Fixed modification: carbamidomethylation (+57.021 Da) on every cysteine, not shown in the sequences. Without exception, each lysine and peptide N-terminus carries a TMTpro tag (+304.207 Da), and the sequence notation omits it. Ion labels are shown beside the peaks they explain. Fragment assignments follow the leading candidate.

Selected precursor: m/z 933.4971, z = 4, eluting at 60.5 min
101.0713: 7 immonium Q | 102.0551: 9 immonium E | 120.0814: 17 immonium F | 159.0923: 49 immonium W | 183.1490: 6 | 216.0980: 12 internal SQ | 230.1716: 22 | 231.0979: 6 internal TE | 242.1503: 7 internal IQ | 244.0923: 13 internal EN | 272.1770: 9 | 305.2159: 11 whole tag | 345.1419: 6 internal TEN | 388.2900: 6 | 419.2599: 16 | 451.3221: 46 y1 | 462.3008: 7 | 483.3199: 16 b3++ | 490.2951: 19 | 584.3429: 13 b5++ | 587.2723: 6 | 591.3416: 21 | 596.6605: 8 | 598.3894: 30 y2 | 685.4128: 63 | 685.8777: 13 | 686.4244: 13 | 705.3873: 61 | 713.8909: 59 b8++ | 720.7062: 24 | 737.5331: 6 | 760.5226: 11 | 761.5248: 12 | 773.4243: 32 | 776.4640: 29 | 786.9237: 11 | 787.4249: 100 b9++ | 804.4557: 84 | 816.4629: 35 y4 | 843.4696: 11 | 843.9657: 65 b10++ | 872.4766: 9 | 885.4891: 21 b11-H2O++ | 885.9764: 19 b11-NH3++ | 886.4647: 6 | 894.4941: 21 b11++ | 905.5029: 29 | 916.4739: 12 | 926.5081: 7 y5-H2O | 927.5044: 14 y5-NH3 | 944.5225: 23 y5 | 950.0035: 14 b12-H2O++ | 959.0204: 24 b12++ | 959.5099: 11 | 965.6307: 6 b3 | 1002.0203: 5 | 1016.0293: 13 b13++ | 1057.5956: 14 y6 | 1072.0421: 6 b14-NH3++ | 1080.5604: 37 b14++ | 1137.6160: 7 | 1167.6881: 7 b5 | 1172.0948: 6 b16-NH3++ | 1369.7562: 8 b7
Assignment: KIDSDSDGFLTENELSQWIQMSFK (0.99)
Theoretical neutral mass: 3729.9382 Da; Share of listed intensity explained: 57%; Protein's organism: Mus musculus; Observed mass: 3729.959 Da

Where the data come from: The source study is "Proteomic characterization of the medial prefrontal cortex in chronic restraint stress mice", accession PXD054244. The biological source of the sample is Mus musculus. Conditions of this sample: material: medial prefrontal cortex. The digesting enzyme was trypsin. Recorded on Orbitrap Fusion Lumos.